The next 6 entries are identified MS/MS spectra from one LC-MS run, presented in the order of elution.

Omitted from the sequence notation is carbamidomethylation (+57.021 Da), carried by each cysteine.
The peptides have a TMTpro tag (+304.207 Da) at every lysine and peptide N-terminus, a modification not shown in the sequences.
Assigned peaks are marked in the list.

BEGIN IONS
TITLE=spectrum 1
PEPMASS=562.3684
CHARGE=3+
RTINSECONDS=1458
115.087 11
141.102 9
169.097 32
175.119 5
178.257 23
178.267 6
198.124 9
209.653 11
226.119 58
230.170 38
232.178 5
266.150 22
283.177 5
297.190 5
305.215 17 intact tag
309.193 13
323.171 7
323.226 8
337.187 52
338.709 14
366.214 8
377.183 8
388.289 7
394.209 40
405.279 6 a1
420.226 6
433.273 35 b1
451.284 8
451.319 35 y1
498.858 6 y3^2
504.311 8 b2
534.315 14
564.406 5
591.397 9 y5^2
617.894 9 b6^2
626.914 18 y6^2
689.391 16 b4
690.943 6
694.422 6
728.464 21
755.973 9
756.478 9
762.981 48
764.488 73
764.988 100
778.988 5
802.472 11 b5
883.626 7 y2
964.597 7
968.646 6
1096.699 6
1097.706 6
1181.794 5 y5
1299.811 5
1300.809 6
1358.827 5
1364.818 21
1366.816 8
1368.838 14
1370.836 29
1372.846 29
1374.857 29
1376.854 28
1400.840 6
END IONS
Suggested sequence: QAGQIKK [strong]

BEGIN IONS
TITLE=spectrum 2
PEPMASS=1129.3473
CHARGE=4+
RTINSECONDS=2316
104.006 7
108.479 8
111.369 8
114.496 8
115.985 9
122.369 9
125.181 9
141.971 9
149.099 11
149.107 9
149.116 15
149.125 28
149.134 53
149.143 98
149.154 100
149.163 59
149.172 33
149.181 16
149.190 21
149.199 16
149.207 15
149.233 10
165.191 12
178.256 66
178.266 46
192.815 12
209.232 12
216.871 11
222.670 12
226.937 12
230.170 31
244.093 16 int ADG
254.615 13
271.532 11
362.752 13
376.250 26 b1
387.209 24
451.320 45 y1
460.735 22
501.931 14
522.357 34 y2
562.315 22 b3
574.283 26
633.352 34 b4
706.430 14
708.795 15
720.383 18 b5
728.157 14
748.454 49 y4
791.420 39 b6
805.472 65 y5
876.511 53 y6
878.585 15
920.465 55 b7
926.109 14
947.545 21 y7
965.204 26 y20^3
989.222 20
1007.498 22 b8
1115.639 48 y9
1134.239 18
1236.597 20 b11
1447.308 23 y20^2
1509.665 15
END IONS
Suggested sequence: AGEASAESTGAADGAAPEEGEAKKTEAPAAAGPEAK [strong]

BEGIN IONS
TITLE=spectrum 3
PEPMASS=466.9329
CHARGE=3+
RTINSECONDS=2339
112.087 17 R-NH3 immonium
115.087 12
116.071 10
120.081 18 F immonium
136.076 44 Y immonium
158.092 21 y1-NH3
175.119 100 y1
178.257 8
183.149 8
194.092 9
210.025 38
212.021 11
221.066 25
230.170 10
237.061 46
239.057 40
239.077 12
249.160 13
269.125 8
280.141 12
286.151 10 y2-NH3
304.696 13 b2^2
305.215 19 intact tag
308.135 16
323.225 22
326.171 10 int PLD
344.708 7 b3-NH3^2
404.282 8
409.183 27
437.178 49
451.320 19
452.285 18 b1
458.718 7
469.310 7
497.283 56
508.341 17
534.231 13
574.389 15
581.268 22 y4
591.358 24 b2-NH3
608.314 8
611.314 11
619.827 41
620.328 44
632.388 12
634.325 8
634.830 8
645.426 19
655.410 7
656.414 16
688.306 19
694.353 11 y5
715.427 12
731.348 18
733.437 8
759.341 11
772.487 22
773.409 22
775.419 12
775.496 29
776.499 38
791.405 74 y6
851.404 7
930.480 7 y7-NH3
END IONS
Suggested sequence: FRPLDYQR [very strong]

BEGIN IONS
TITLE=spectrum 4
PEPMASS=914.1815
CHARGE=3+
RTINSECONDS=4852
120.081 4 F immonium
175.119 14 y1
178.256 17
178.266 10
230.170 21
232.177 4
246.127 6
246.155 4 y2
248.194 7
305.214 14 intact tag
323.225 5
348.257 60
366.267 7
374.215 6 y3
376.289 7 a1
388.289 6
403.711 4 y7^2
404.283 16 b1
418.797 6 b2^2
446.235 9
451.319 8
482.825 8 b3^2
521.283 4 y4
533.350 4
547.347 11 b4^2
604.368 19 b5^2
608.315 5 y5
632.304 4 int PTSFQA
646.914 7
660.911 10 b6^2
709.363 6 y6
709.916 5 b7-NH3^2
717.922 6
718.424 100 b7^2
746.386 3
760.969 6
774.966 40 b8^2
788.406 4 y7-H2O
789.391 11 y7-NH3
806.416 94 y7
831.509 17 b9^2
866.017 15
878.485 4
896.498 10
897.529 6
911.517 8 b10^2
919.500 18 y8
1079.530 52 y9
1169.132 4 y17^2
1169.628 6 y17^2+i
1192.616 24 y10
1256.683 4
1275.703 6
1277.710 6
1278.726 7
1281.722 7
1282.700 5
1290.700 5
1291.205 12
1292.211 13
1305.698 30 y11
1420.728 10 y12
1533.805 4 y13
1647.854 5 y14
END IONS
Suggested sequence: VKQENLDLICIPTSFQAR [very strong]

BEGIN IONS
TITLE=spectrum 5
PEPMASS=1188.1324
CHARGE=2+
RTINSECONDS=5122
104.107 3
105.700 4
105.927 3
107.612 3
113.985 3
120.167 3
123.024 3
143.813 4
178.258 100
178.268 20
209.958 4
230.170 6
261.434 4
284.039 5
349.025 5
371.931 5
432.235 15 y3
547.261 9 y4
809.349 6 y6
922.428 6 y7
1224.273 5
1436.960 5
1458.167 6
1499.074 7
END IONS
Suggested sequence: MKLNTQEIFDDWAR [strong]

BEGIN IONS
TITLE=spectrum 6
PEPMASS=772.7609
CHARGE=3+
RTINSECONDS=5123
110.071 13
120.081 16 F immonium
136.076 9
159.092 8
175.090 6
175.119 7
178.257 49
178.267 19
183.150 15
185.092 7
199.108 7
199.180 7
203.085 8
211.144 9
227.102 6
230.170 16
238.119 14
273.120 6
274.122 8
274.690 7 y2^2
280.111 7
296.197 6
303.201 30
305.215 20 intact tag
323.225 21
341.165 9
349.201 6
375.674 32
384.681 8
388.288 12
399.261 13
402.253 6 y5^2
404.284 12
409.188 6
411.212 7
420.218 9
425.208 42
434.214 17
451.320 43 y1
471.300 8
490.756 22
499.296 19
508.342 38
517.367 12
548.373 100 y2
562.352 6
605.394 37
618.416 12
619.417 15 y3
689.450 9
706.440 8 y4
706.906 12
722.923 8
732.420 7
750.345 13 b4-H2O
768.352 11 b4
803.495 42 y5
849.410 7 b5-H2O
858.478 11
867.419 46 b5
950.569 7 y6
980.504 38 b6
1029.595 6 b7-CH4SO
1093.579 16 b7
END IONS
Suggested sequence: DNM(+15.99)SVILICFPSAPK [very strong]

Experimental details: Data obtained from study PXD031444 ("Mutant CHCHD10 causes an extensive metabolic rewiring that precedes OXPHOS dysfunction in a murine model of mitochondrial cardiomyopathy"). This one is from Mus musculus. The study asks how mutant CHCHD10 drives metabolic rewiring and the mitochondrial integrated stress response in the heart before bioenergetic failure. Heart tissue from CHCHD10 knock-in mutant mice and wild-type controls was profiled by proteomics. Recorded for this sample: material: heart. The digest was prepared with trypsin. Instrument = Orbitrap Fusion Lumos; fragmentation = HCD.